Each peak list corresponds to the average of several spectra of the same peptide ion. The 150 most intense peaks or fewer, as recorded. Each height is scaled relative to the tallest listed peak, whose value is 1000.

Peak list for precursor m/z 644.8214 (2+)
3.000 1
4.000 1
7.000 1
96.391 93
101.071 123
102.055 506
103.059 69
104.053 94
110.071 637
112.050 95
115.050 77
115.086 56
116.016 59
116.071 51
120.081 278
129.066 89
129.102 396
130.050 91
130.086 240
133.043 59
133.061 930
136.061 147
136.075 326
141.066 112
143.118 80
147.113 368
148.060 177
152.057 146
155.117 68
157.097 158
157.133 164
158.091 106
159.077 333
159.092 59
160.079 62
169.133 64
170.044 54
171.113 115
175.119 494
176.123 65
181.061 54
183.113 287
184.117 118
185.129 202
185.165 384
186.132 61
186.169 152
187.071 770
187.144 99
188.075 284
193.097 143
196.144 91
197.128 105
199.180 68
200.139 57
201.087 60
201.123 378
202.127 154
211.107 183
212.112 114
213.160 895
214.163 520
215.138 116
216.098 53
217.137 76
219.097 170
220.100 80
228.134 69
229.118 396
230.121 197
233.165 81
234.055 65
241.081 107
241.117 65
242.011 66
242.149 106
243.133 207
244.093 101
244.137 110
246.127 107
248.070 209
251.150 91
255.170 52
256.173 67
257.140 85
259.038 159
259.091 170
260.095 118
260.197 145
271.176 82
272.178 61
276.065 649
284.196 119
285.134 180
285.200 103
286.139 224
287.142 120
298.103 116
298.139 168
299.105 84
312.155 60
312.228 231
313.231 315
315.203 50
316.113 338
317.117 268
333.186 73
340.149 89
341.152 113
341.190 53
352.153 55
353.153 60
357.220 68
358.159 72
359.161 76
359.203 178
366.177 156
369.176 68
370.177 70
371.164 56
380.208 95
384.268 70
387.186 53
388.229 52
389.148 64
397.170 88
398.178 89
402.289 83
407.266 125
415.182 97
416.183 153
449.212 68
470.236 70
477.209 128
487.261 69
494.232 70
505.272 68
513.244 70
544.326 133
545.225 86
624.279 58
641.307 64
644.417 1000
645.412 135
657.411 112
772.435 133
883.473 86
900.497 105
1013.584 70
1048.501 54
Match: DC(+57.02)IQDIHFLK
Posterior probability: 99%
Monoisotopic mass: 1287.6282 Da
Order not shown by the fragments: D1-C2
What each peak is: 147.11: y1, 260.20: y2, 407.27: y3, 544.33: y4, 657.41: y5, 772.44: y6, 900.50: y7, 1013.58: y8, 276.07: b2, 389.15: b3, 129.10: y1-H2O, 130.09: y1-NH3, 883.47: y7-NH3, 248.07: a2, 101.07: immonium Q, 110.07: immonium H, 120.08: immonium F, 133.04: immonium C(cam)

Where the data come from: Organism: Escherichia coli. Fragmentation = HCD.